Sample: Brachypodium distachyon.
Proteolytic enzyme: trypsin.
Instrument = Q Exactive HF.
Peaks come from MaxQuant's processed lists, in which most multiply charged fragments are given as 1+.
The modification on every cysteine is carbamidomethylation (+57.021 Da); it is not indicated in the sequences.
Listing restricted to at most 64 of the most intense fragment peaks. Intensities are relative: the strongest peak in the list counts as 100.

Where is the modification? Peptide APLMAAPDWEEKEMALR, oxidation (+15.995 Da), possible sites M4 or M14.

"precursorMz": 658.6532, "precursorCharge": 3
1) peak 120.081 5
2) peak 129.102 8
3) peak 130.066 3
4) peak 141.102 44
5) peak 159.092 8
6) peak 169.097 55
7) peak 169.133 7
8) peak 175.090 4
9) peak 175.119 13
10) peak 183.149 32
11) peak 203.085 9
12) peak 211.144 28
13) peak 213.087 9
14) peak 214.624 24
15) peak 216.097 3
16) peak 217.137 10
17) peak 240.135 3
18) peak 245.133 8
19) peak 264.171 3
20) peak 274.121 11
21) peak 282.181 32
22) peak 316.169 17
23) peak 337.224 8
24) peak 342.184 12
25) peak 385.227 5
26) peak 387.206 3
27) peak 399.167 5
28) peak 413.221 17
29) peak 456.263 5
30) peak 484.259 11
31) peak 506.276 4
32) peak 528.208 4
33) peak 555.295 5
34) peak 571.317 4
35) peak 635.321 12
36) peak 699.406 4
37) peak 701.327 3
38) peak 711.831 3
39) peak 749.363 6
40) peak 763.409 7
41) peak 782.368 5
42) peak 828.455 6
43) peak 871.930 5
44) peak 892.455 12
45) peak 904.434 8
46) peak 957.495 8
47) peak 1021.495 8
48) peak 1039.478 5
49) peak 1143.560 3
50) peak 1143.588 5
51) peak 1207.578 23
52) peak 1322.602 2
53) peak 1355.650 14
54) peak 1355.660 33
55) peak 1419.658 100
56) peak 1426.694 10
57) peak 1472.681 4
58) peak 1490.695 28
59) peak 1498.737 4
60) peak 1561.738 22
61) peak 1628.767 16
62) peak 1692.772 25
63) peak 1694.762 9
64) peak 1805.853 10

The peptide is APLMAAPDWEEKEM(ox)ALR; the site is M14. The assignment to M14 agrees with y9 at 1207.578, y11 at 1419.658 and y12 at 1490.695, while the assignment to M4 does not.

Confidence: high
Annotation: y1 at 175.119 | y4 at 506.276 | y5 at 635.321 | y6 at 763.409 | y7 at 892.455 | y8 at 1021.495 | y9 at 1207.578 | y10 at 1322.602 | y11 at 1419.658 | y12 at 1490.695 | y13 at 1561.738 | y14 at 1692.772 | y15 at 1805.853 | b2 at 169.097 | b3 at 282.181 | b4 at 413.221 | b5 at 484.259 | b6 at 555.295 | y5-CH4SO at 571.317 | y7-CH4SO at 828.455 | y8-CH4SO at 957.495 | y11-CH4SO at 1355.660 | y11-H2O^2 at 701.327 | y12-CH4SO at 1426.694 | y12-H2O at 1472.681 | y14-CH4SO at 1628.767 | b3-H2O at 264.171 | b8-H2O at 749.363 | a2 at 141.102 | a4 at 385.227 | a5 at 456.263 | internal-MA-CO at 175.090 | internal-PL-CO at 183.149 | internal-MA at 203.085 | internal-PL at 211.144 | internal-PD at 213.087 | internal-LM-CO at 217.137 | internal-AAP at 240.135 | internal-LM at 245.133 | internal-MAA at 274.121 | internal-LMA at 316.169 | internal-PLM at 342.184 | internal-LMAA at 387.206 | internal-PDW at 399.167 | internal-PDWE at 528.208 | immonium W at 159.092